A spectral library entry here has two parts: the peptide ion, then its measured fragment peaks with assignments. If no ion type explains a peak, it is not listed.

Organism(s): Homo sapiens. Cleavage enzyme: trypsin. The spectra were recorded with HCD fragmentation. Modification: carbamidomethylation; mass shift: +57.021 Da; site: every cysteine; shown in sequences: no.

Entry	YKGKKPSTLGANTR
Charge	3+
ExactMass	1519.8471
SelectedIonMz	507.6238
136.076 = 0.41 imm Y / 157.098 = 0.02 internal-PS-CO
158.093 = 0.02 y1-NH3 / 175.120 = 0.08 y1
185.092 = 0.03 internal-PS / 186.124 = 0.28 internal-KG
257.197 = 0.02 internal-KK / 259.141 = 0.02 y2-NH3
275.140 = 0.10 b2-NH3 / 276.167 = 0.03 y2
292.166 = 0.12 b2 / 314.220 = 0.11 internal-KGK
373.182 = 0.03 y3-NH3 / 390.211 = 0.09 y3
399.224 = 0.02 internal-PSTL / 442.314 = 0.03 internal-KGKK
458.749 = 0.02 y9++ / 461.248 = 0.13 y4
477.284 = 0.03 b4 / 501.241 = 0.04 y5-NH3
518.270 = 1.00 y5 / 522.796 = 0.06 y10++
615.354 = 0.16 y12++ / 631.354 = 0.29 y6
679.401 = 0.05 y13++ / 732.402 = 0.12 y7
801.427 = 0.02 y8-H2O / 819.434 = 0.09 y8
898.476 = 0.04 y9-H2O / 916.487 = 0.69 y9
1044.586 = 0.03 y10
Estimated probability: 99%

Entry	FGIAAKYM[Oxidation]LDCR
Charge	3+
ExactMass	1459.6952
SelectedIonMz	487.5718
120.081 = 1.00 imm F / 136.076 = 0.15 imm Y
143.118 = 0.15 internal-GI-CO / 158.093 = 0.03 y1-NH3
171.113 = 0.08 internal-GI / 175.119 = 0.14 y1
177.102 = 0.07 a2 / 200.140 = 0.12 internal-AK
205.097 = 0.07 b2 / 242.149 = 0.10 internal-GIA
271.175 = 0.04 internal-AAK / 335.149 = 0.36 y2
450.175 = 0.04 y3 / 469.233 = 0.04 y7-CH4SO++
501.233 = 0.07 y7++ / 536.746 = 0.07 y8++
540.270 = 0.05 y9-CH4SO++ / 572.267 = 0.07 y9++
646.296 = 0.09 y5-CH4SO / 710.293 = 0.09 y5
809.361 = 0.23 y6-CH4SO / 873.359 = 0.17 y6
937.449 = 0.04 y7-CH4SO / 1001.449 = 0.03 y7
1008.497 = 0.02 y8-CH4SO
Estimated probability: 99%

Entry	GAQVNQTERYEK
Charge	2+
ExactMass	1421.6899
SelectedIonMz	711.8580
129.067 = 0.13 b2 / 129.103 = 0.07 y1-H2O
147.114 = 0.15 y1 / 257.126 = 0.73 b3
583.799 = 0.08 y9++ / 595.324 = 0.11 y4
639.316 = 0.29 y10-NH3++ / 703.351 = 0.17 precursor-NH3++
724.365 = 0.11 y5 / 825.420 = 0.27 y6
953.478 = 0.14 y7 / 1050.488 = 0.12 y8-NH3
1067.520 = 1.00 y8 / 1276.600 = 0.28 b11
Estimated probability: 99%